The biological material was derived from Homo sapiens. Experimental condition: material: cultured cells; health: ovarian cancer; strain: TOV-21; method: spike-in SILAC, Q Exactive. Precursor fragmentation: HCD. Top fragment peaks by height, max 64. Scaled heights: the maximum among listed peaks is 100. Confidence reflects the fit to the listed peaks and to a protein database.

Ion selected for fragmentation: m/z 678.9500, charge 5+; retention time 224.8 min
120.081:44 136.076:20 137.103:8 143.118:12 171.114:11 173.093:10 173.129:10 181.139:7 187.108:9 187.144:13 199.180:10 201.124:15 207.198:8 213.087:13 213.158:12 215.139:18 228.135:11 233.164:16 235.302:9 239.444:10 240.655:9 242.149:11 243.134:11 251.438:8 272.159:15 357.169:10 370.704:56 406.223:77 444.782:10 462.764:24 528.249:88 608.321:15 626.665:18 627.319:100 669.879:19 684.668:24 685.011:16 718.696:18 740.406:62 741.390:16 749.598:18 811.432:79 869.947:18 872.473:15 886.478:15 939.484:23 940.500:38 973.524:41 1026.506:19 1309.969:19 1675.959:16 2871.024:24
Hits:
* DVQKRMYESEGKVKQM(ox)QTHFLALKEHLT [30%]
* DVQKRM(ox)YESEGKVKQMQTHFLALKEHLT [30%]
Precursor neutral mass: 3389.714 Da
Peak labels (first sequence):
imm F 120.08
imm Y 136.08
a2 187.11
y2-H2O 215.14
b6-H2O^2+ 370.70